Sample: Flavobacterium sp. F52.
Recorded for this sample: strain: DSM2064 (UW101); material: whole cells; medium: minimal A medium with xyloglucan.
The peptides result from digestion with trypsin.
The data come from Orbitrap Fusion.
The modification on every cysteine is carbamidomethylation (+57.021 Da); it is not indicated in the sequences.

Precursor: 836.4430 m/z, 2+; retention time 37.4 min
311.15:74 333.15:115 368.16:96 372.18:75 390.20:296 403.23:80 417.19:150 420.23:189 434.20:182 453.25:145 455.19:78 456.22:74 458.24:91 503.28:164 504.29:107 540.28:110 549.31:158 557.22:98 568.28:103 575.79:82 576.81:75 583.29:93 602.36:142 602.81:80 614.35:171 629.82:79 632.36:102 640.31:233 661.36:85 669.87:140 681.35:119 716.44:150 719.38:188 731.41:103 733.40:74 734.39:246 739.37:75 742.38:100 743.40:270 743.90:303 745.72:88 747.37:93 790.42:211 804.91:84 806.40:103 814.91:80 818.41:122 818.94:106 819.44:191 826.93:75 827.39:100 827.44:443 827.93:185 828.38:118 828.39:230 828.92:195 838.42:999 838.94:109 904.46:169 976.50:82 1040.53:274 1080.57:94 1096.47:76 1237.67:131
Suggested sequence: KSTTTITSIVGYWSK [90%]
Modified residues: none; Formula: C76H122N18O24; Precursor error: -9.9 ppm; Matched intensity: 19%; Backbone bonds with an ion: 6 of 14; Stretches of unproven order: K1-I6, S8-I9, W13-K15
Peak labels:
* 827.44 = prec-H2O^2
* 1040.53 = y9
* 640.31 = y5
* 420.23 = y3
* 827.93 = prec-NH3^2
* 614.35 = b6-H2O
* 632.36 = b6
* 583.29 = y4
* 739.37 = y6
* 733.40 = b7
Looks chimeric with: YFGLSGAANAPYNLGR, charge 2, m/z 835.92; its peaks: b3 368.16, b5 568.28, y6 719.38, y7 790.42, y8 904.46